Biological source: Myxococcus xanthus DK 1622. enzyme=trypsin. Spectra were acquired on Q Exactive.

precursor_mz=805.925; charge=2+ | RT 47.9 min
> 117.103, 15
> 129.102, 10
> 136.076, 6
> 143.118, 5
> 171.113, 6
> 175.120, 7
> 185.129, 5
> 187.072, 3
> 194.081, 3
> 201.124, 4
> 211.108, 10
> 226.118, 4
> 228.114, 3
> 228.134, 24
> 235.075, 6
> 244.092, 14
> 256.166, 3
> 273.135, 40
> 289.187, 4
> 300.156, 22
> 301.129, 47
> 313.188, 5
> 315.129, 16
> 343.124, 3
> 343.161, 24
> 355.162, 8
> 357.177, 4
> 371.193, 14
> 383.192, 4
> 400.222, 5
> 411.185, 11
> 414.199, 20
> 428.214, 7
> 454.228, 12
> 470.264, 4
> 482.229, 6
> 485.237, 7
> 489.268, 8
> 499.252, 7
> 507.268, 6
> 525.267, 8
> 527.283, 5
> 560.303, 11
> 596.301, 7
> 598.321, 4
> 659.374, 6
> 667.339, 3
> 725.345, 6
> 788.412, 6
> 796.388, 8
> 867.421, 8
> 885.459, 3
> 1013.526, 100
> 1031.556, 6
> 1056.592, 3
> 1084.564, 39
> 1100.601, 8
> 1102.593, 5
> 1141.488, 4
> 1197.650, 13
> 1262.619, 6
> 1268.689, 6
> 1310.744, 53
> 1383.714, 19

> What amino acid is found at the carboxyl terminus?
Lysine [K].

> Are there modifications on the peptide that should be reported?
No, none.

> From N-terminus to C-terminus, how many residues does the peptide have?
Number of residues: 16.

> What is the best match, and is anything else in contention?
1. VQDALAPQEVAAEAAK (confidence 99%)

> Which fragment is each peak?
- 129.102: y1-H2O+
- 143.118: internal-VA-CO
- 171.113: internal-VA
- 185.129: internal-AL
- 187.072: internal-DA
- 201.124: y2-NH3+
- 211.108: b2-NH3+
- 226.118: internal-PQ
- 228.134: b2+
- 244.092: internal-QD
- 256.166: internal-ALA
- 289.187: y3+
- 300.156: internal-DAL
- 315.129: internal-QDA
- 343.161: b3+
- 355.162: internal-PQE
- 357.177: internal-QEV
- 371.193: internal-DALA
- 400.222: y4-H2O+
- 414.199: b4+
- 428.214: internal-QDAL
- 454.228: internal-PQEV
- 489.268: y5+
- 507.268: y10++
- 525.267: internal-PQEVA
- 527.283: b5+
- 560.303: y6+
- 596.301: internal-PQEVAA
- 598.321: b6+
- 659.374: y7+
- 788.412: y8+
- 1013.526: y10+
- 1084.564: y11+
- 1197.650: y12+
- 1268.689: y13+
- 1383.714: y14+

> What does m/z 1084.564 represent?
The m/z 1084.564 peak is y11+, meaning the last 11 residues (APQEVAAEAAK), charge 1+.

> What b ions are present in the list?
b2, b3, b4, b5 and b6.